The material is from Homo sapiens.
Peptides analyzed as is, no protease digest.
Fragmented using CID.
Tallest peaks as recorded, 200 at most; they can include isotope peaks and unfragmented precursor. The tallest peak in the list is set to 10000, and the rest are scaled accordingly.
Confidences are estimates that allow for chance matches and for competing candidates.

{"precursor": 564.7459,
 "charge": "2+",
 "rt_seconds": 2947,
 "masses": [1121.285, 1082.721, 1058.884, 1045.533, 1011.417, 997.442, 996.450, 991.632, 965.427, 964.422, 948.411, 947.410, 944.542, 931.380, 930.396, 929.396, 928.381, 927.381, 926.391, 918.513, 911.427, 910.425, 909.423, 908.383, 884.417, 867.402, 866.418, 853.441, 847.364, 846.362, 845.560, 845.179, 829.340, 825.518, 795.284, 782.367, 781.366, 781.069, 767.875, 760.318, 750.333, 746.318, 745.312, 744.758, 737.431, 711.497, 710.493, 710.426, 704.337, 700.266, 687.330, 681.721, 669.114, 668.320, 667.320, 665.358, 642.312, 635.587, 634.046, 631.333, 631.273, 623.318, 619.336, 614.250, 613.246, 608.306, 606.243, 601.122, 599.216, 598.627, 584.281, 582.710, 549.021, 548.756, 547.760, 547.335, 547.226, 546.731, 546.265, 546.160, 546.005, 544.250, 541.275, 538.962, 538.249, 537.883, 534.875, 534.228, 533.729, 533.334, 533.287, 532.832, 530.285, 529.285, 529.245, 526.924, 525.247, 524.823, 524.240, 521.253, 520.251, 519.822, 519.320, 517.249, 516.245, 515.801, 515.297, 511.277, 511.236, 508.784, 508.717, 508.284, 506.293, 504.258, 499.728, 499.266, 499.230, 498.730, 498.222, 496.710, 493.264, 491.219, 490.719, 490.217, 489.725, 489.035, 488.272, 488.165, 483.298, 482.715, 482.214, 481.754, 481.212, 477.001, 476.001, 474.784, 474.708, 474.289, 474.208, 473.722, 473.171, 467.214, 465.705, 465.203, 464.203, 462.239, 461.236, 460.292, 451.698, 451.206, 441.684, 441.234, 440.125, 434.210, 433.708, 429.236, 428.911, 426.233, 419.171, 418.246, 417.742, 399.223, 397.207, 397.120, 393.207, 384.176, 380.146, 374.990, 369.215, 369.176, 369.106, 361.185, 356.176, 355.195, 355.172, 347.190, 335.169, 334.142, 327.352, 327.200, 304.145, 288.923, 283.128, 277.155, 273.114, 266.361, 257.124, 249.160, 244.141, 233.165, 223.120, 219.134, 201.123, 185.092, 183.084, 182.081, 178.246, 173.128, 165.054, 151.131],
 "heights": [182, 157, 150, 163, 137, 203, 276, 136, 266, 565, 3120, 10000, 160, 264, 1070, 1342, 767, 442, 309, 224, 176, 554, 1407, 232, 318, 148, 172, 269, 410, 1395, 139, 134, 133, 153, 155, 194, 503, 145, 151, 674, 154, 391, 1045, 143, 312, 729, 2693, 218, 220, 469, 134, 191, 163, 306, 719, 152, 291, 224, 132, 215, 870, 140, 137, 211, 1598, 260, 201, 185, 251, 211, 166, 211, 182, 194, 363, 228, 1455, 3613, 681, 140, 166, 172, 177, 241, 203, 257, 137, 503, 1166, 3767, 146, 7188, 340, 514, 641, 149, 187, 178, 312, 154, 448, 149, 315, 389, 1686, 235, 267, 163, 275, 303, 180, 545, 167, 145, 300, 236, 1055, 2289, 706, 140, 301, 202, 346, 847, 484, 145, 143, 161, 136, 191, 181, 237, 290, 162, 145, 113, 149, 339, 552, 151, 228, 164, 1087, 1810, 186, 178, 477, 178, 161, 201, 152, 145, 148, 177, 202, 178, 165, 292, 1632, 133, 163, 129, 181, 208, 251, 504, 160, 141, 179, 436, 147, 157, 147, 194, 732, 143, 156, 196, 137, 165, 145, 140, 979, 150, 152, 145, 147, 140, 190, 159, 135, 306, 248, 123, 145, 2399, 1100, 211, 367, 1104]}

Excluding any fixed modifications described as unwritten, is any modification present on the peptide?
No modification to report.

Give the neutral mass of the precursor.
Evaluating 2 × (m/z − 1.00728) gives 1127.477 Da.

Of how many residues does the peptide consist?
It contains 10 residues.

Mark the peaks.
{"182.081": "y1 +Y", "283.128": "y2 +T", "384.176": "y3 +T", "498.222": "y4 +N", "613.246": "y5 +D", "760.318": "y6 +F", "185.092": "b2 +SP", "369.176": "b4 +PS", "516.245": "b5 +F", "631.273": "b6 +D", "745.312": "b7 +N", "846.362": "b8 +T", "947.410": "b9 +T", "926.391": "y8-H2O", "927.381": "y8-NH3", "829.340": "b8-NH3", "929.396": "b9-H2O", "183.084": "y1 iso1", "517.249": "b5 iso1", "614.250": "y5 iso1", "746.318": "b7 iso1", "847.364": "b8 iso1", "930.396": "b9-H2O iso1", "948.411": "b9 iso1"}

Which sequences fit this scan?
SPPSFDNTTY 99%

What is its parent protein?
Trem-like transcript 1 protein (TREML1, Q86YW5), residues 236 to 245.

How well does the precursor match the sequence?
The theoretical value, m/z 564.7458, yields a relative error of +0.1 ppm.

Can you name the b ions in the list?
b2, b4, b5, b6, b7, b8 and b9.

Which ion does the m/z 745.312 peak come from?
The peak at m/z 745.312 comes from b7, that is, the first 7 residues (SPPSFDN), charge 1+.